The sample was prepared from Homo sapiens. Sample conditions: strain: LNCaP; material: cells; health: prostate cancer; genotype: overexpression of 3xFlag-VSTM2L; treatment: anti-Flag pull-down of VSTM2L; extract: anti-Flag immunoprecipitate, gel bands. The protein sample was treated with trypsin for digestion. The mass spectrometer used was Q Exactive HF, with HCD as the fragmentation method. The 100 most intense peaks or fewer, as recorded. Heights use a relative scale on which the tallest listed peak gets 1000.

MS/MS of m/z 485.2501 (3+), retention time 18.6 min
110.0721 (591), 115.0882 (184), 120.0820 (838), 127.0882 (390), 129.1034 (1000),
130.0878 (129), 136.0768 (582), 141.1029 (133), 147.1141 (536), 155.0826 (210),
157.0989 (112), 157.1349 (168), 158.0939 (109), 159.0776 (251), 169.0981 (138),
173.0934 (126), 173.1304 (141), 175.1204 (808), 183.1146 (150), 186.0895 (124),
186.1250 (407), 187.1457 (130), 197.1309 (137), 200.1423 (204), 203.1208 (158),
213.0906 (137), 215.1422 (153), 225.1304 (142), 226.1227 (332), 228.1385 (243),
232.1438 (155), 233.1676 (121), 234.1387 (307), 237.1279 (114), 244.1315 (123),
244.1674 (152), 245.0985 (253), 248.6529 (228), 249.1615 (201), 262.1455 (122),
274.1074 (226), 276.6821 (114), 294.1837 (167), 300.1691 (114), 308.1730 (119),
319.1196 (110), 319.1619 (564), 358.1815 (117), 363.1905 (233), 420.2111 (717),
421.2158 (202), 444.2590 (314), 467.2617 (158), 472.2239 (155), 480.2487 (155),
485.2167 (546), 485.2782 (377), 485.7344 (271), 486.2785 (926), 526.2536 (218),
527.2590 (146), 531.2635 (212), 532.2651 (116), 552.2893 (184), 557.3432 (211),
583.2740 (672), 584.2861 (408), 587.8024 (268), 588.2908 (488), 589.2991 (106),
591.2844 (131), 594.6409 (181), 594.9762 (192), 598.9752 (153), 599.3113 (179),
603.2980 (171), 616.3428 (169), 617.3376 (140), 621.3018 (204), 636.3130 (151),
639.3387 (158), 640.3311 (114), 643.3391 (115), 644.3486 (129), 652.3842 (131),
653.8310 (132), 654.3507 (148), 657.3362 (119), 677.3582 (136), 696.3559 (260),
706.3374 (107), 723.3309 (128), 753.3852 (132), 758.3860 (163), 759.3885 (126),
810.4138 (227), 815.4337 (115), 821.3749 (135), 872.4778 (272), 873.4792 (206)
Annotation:
y1-H2O	129.1034
y1-NH3	130.0878
Y immonium	136.0768
y1	147.1141
b2	159.0776
y2	319.1619
PM[Oxidation]I internal	358.1815
y3	420.2111
y3 isotope	421.2158
b5-CH4SO	467.2617
PM[Oxidation]IN internal	472.2239
KPM[Oxidation]I internal	486.2785
b5	531.2635
b5 isotope	532.2651
y9-CH4SO^2+	552.2893
y4	583.2740
y9^2+	584.2861
y10-H2O^2+	639.3387
b6	644.3486
y5	696.3559
b7	758.3860
b7 isotope	759.3885
y6	810.4138
Best candidate: TGKPM[Oxidation]INLYTD[Carbamidomethyl]K - 80% or TGKP[Oxidation]MINLYTD[Carbamidomethyl]K - 5%
These differ only in where the modification sits.
Protein match: TATA-binding protein-associated factor 2N (TAF15, Q92804)
Position in protein: 266-277
Taxon: Homo sapiens